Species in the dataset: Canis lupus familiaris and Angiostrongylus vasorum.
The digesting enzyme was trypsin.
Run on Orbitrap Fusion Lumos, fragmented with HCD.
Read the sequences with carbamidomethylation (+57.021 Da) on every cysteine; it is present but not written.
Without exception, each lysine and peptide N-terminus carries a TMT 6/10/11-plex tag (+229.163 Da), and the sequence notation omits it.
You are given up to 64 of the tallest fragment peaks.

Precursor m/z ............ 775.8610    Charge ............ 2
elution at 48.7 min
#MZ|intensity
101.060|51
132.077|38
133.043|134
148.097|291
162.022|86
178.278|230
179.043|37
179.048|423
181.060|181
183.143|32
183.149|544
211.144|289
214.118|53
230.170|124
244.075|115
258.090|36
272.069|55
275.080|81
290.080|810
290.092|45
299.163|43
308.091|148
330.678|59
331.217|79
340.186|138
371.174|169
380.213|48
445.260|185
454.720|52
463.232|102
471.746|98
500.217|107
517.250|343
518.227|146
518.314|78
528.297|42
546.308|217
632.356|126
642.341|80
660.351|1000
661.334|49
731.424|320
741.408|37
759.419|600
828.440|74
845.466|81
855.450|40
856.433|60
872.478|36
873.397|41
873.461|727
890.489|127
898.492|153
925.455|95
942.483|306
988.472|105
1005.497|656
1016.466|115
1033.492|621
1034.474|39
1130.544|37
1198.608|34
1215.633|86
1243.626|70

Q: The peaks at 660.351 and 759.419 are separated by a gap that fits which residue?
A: Observed 99.068, residue mass 99.068, matched to valine (V).

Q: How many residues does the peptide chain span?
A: The peptide is 11 residues long.

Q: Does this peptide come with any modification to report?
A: No.

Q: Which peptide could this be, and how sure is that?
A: TNTNVNCPIEC
ID confidence: 0.99

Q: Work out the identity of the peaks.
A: y1 +C 179.048 | y2 +E 308.091 | y4 +PI 518.227 | b1 +T 331.217 | b2 +N 445.260 | b3 +T 546.308 | b4 +N 660.351 | b5 +V 759.419 | b6 +N 873.461 | b7 +C 1033.492 | b8 +P 1130.544 | b9 +I 1243.626 | y2-H2O 290.080 | y4-H2O 500.217 | b3-H2O 528.297 | b4-H2O 642.341 | b5-H2O 741.408 | b6-H2O 855.450 | b6-NH3 856.433 | b7-NH3 1016.466 | a3 518.314 | a4 632.356 | a5 731.424 | a6 845.466 | a7 1005.497 | a9 1215.633 | PI-CO internal 183.149 | PI internal 211.144 | NV internal 214.118 | CP internal 258.090 | NC internal 275.080 | PIE internal 340.186 | CPI internal 371.174 | imm(C(cam)) 133.043 | tag ion 230.170

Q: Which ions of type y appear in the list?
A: y1, y2 and y4.